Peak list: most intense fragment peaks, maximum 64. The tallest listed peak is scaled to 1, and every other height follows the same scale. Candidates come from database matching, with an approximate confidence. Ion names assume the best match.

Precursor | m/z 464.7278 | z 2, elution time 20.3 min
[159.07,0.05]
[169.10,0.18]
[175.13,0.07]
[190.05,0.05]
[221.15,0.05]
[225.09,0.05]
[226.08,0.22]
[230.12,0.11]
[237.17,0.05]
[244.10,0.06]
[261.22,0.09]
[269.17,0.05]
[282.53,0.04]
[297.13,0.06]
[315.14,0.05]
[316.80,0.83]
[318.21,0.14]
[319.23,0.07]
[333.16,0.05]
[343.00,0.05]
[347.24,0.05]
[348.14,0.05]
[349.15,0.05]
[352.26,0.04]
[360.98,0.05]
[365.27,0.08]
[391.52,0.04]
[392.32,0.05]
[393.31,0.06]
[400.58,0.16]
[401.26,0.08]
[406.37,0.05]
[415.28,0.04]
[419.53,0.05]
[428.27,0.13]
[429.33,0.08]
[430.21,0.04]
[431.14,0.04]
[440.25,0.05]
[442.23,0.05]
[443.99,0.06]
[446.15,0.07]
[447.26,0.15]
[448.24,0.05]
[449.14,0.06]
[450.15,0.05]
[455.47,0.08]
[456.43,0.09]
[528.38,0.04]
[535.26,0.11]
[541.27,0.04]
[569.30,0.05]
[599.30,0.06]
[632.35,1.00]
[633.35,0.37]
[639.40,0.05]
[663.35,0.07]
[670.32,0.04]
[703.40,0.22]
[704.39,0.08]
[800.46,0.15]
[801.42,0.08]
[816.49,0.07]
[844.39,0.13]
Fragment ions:
175.13 → y1
226.08 → b3
269.17 → a4
297.13 → b4
316.80 → y6 2+
352.26 → y7 2+
535.26 → y5
632.35 → y6
633.35 → y6 13C
639.40 → b8
703.40 → y7
704.39 → y7 13C
800.46 → y8
801.42 → y8 13C
Best candidate: GAPAPGSTDR [0.99]
Modified residues: none
Calculated monoisotopic mass: 927.4410 Da
Error: +0.0 ppm
Matched intensity: 49%
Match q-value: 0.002
Stretches of unproven order: G1-A2, G6-T8

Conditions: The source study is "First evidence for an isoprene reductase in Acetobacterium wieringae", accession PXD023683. Pooled cell aggregates bead-beaten, 30 kDa filter washed, FASP with DTT/iodoacetamide and trypsin; nanoLC C18 30 min gradient, Orbitrap Fusion Lumos positive ESI data-dependent acquisition, label-free. Digest: trypsin. Instrument and fragmentation method: Orbitrap Fusion Lumos, HCD. MS2 resolution: low (0.5 m/z tolerance).